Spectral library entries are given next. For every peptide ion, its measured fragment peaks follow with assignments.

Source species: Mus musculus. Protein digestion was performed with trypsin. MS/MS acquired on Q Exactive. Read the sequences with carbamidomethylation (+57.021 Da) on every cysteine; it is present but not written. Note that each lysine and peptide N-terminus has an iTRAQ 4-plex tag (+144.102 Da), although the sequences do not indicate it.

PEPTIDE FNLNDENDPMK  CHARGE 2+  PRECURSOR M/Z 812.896
110.071 = 30
136.075 = 28
145.109 = 401 [cleaved tag]
175.119 = 103
178.211 = 57
183.112 = 24
183.149 = 23
200.139 = 23 [internal NL-CO]
228.134 = 27 [internal NL]
228.182 = 61
230.198 = 57
246.157 = 34
246.193 = 27
248.155 = 49
258.193 = 108
264.183 = 40 [a1]
274.152 = 30
276.150 = 67
284.161 = 24
291.215 = 551 [y1]
292.178 = 143 [b1]
330.128 = 89
344.205 = 32
355.198 = 41
359.240 = 45
375.205 = 24
387.235 = 185
388.192 = 69
406.221 = 213 [b2]
422.255 = 213 [y2]
426.233 = 31
427.180 = 51
432.240 = 68
464.192 = 43
472.263 = 43
489.279 = 30
491.242 = 82
491.309 = 97 [a3]
501.297 = 39 [b3-H2O]
518.306 = 34
519.240 = 173
519.308 = 1000 [b3]
537.221 = 35
586.306 = 128
604.323 = 29
616.320 = 30 [b4-NH3]
623.846 = 52
632.319 = 57
633.347 = 40 [b4]
634.338 = 52 [y4]
671.398 = 33
672.375 = 24
699.389 = 38
731.353 = 29 [b5-NH3]
748.373 = 121 [b5]
750.461 = 26
794.451 = 116
796.359 = 24
877.420 = 40 [b6]
934.401 = 30
1089.464 = 59 [b8-NH3]
1106.489 = 89 [b8]
1479.712 = 25
1480.683 = 52
Confidence in the match: almost certain

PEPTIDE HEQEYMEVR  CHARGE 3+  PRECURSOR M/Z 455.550
101.071 = 61 [imm. Q]
102.055 = 169 [imm. E]
104.053 = 81 [imm. M]
110.071 = 94 [imm. H]
112.087 = 59 [imm. R-NH3]
120.081 = 154
136.076 = 760 [imm. Y]
142.098 = 57
144.106 = 55
145.108 = 255 [cleaved tag]
158.093 = 260 [y1-NH3]
175.119 = 1000 [y1]
179.065 = 120
182.072 = 54
201.124 = 71
206.109 = 53 [b2(2+)]
214.623 = 207
219.113 = 77
233.095 = 58 [internal ME-CO]
241.082 = 69
246.156 = 101
247.108 = 72
256.141 = 120
257.161 = 150 [y2-NH3]
260.136 = 61
261.090 = 155 [internal ME]
267.117 = 68
270.138 = 179 [b3(2+)]
273.120 = 83
273.168 = 103
274.187 = 638 [y2]
282.168 = 201 [b1]
287.165 = 127
291.215 = 166
301.162 = 111
312.149 = 54
336.681 = 89
342.177 = 79
359.204 = 247
368.193 = 63
385.220 = 90 [y3-H2O]
386.202 = 75 [y3-NH3]
388.268 = 203
403.230 = 344 [y3]
411.211 = 204 [b2]
446.737 = 60
458.273 = 67
474.267 = 77
507.269 = 101
534.271 = 521 [y4]
537.243 = 99
539.269 = 178 [b3]
601.318 = 63
637.331 = 231
652.390 = 60
668.313 = 183 [b4]
692.373 = 58
697.334 = 212 [y5]
741.378 = 68
747.380 = 78
748.366 = 146
765.387 = 473
765.472 = 90
878.462 = 66
Confidence in the match: almost certain

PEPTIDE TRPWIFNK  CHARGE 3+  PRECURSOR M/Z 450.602
110.071 = 97
120.081 = 385 [imm. F]
129.102 = 50
130.065 = 82
136.076 = 58
145.108 = 296 [cleaved tag]
145.114 = 33
159.092 = 92 [imm. W]
175.119 = 84
201.633 = 37 [b2(2+)]
228.182 = 151
241.129 = 68
246.157 = 35 [b1]
246.193 = 45
256.144 = 51
258.193 = 37
261.156 = 33
284.140 = 78
291.215 = 1000 [y1]
301.199 = 100
307.144 = 42
320.688 = 223
329.201 = 353
343.198 = 125 [b4(2+)]
345.225 = 35
360.236 = 93
362.252 = 63
363.255 = 142
385.232 = 168 [b2-NH3]
385.743 = 267
388.231 = 150 [y2-NH3]
390.284 = 43
399.741 = 58 [b5(2+)]
402.256 = 71 [b2]
404.302 = 43
405.258 = 407 [y2]
416.263 = 51
432.277 = 79
433.237 = 99
434.219 = 242
444.258 = 57
459.272 = 64
460.251 = 105
501.280 = 154
517.274 = 222
530.789 = 39
535.300 = 35 [y3-NH3]
539.304 = 41
552.327 = 387 [y3]
588.349 = 128
603.350 = 161
616.343 = 355
620.352 = 32
640.369 = 113
657.396 = 137 [a4]
665.416 = 70 [y4]
668.365 = 155 [b4-NH3]
684.446 = 37
685.390 = 138 [b4]
687.380 = 316
770.481 = 119 [a5]
798.477 = 60 [b5]
948.542 = 38 [y6]
1061.589 = 60
Confidence in the match: almost certain

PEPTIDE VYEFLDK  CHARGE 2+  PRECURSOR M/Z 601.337
101.071 = 34
102.055 = 29 [imm. E]
110.071 = 249
120.081 = 232 [imm. F]
129.066 = 40
133.043 = 27
136.076 = 242 [imm. Y]
145.108 = 363 [cleaved tag]
159.092 = 47
163.118 = 135
175.119 = 110
183.113 = 38
183.149 = 59
199.108 = 27
213.087 = 35
216.181 = 96 [a1]
227.103 = 44
228.182 = 65
240.098 = 41
244.177 = 137 [b1]
246.193 = 35
253.093 = 28
258.193 = 37
260.136 = 48
272.172 = 38
274.152 = 33
291.215 = 1000 [y1]
293.113 = 62 [internal YE]
329.231 = 27
350.146 = 32
378.247 = 79
388.267 = 69
402.246 = 28
404.298 = 44
406.241 = 203 [y2]
411.234 = 47
428.273 = 59
440.182 = 34 [internal YEF]
458.753 = 29
474.263 = 28
488.235 = 47
501.279 = 28
507.280 = 46
515.306 = 49
519.326 = 166 [y3]
536.284 = 158 [b3]
562.369 = 30
577.349 = 27
589.275 = 31
591.338 = 33
614.364 = 44
630.319 = 57
653.303 = 36
655.358 = 32 [a4]
666.395 = 183 [y4]
683.352 = 91 [b4]
727.447 = 33
777.428 = 38 [y5-H2O]
795.438 = 104 [y5]
911.463 = 38 [b6]
916.504 = 36
958.502 = 240 [y6]
1056.623 = 52
1057.571 = 191
Confidence in the match: almost certain